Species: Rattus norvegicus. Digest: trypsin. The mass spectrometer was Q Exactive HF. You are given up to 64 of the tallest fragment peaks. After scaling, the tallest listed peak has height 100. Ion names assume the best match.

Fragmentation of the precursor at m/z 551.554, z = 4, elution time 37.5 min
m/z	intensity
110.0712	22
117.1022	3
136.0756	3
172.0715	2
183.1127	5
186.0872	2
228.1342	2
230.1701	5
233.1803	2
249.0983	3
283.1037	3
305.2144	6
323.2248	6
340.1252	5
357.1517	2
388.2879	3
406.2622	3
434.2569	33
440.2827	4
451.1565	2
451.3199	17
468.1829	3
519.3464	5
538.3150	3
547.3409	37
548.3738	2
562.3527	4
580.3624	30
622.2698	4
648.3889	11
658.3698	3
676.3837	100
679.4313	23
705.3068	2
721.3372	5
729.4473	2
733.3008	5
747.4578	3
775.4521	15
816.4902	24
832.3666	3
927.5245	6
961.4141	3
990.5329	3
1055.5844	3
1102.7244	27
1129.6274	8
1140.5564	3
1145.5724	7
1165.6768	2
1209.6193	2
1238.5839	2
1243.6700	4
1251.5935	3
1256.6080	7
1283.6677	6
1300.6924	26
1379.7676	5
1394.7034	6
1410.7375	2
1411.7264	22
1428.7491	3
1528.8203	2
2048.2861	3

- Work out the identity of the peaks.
  676.38 (b3), 547.34 (b2), 434.26 (b1), 580.36 (y2), 1300.69 (y9), 816.49 (y4), 679.43 (y3), 110.07 (immonium H), 1411.73 (y10-NH3), 451.32 (y1), 775.45 (b4), 648.39 (a3), 1129.63 (y7), 927.52 (y5-NH3), 305.21 (intact tag), 1283.67 (y9-NH3), 519.35 (a2), 1243.67 (y8), 562.35 (y2-H2O), 406.26 (a1), 1055.58 (y6-NH3), 747.46 (a4), 1428.75 (y10), 658.37 (b3-H2O), 228.13 (int VQ), 357.15 (int QGNG), 1410.74 (y10-H2O), 186.09 (int QG), 172.07 (int GN)

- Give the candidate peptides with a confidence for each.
  1. [TMTpro]-ELEVQGNGQQHVEK[TMTpro] (high, 99%)

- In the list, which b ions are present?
  b1, b2, b3 and b4.